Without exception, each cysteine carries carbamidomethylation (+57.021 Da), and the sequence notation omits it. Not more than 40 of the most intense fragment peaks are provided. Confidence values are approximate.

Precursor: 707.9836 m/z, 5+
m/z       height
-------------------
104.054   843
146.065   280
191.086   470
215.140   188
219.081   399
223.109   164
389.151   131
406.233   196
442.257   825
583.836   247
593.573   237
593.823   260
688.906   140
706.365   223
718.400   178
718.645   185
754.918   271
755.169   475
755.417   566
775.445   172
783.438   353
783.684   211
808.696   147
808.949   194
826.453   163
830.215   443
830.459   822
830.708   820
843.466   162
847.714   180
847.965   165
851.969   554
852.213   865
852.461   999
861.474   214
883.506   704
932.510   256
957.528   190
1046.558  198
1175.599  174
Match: MSSTIFSTGGKDPLSANHSLKPLPSVPEEKKPR
Chance of being right: 60%
Lower-ranked matches: none of these 40%
Explained peaks: M immonium = 104.054, a2 = 191.086, b2 = 219.081, b4-H2O = 389.151, y7^2 = 442.257, y10^2 = 583.836, y12^2 = 688.906, y21^3 = 775.445, y7 = 883.506

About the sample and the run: Taxonomy: Homo sapiens. The peptides result from digestion with trypsin. Peptides were fragmented with HCD.